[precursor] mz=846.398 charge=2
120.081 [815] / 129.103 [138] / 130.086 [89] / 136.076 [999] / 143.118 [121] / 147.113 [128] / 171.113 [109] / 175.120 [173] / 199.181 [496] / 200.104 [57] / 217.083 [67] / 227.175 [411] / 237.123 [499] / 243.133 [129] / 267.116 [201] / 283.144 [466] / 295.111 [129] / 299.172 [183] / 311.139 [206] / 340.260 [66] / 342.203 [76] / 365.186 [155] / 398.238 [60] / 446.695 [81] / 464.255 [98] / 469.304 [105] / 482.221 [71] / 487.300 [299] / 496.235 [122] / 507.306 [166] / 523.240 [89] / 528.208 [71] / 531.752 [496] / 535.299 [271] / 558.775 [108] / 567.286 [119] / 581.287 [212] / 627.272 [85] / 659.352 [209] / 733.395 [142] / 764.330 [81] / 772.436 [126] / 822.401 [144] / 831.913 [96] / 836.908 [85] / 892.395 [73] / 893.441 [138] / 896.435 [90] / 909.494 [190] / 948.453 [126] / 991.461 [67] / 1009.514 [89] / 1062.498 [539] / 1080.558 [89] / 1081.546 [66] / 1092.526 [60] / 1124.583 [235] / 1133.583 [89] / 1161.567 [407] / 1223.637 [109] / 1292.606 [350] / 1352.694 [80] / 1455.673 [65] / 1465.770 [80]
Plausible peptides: {"AVQVHPDSNNVMYFA": "99%"}
Mods: none; Matched intensity: 57%; Bond coverage: 9 of 14; Taxon: Caenorhabditis elegans; Precursor neutral mass: 1690.781 Da
Peaks accounted for:
120.081 [815] "immonium F" / 129.103 [138] "?" / 130.086 [89] "?" / 136.076 [999] "immonium Y" / 143.118 [121] "a_2" / 147.113 [128] "?" / 171.113 [109] "b_2" / 175.120 [173] "?" / 199.181 [496] "?" / 200.104 [57] "?" / 217.083 [67] "?" / 227.175 [411] "?" / 237.123 [499] "y_2" / 243.133 [129] "?" / 267.116 [201] "MY-CO internal" / 283.144 [466] "YF-CO internal" / 295.111 [129] "MY internal" / 299.172 [183] "b_3" / 311.139 [206] "YF internal" / 340.260 [66] "?" / 342.203 [76] "?" / 365.186 [155] "b_7-H2O++" / 398.238 [60] "b_4" / 446.695 [81] "?" / 464.255 [98] "?" / 469.304 [105] "?" / 482.221 [71] "?" / 487.300 [299] "?" / 496.235 [122] "?" / 507.306 [166] "a_5" / 523.240 [89] "b_10-NH3++" / 528.208 [71] "PDSNN internal" / 531.752 [496] "b_10++" / 535.299 [271] "b_5" / 558.775 [108] "?" / 567.286 [119] "?" / 581.287 [212] "b_11++" / 627.272 [85] "PDSNNV internal" / 659.352 [209] "?" / 733.395 [142] "?" / 764.330 [81] "?" / 772.436 [126] "?" / 822.401 [144] "?" / 831.913 [96] "?" / 836.908 [85] "?" / 892.395 [73] "?" / 893.441 [138] "?" / 896.435 [90] "?" / 909.494 [190] "?" / 948.453 [126] "b_9" / 991.461 [67] "?" / 1009.514 [89] "?" / 1062.498 [539] "b_10" / 1080.558 [89] "?" / 1081.546 [66] "?" / 1092.526 [60] "?" / 1124.583 [235] "?" / 1133.583 [89] "?" / 1161.567 [407] "b_11" / 1223.637 [109] "?" / 1292.606 [350] "b_12" / 1352.694 [80] "?" / 1455.673 [65] "b_13" / 1465.770 [80] "?"
Another precursor seems to contribute: LILEVSQHLGDNVVR, 2+, precursor 846.48. Ions: y_1 at 175.120, b_2 at 227.175, b_3 at 340.260, b_4 at 469.304, y_4 at 487.300, y_6 at 659.352, y_7 at 772.436, y_8 at 909.494, y_10 at 1124.583, y_12 at 1352.694, y_13 at 1465.770

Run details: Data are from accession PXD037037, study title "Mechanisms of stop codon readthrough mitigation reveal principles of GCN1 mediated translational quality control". Species listed for the study: Caenorhabditis elegans and Homo sapiens. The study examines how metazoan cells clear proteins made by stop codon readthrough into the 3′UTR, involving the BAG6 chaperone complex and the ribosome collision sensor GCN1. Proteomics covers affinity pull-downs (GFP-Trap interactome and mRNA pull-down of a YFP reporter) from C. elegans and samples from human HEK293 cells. The peptides come from proteins digested with trypsin. Fragment spectra were generated by HCD and measured on Q Exactive HF.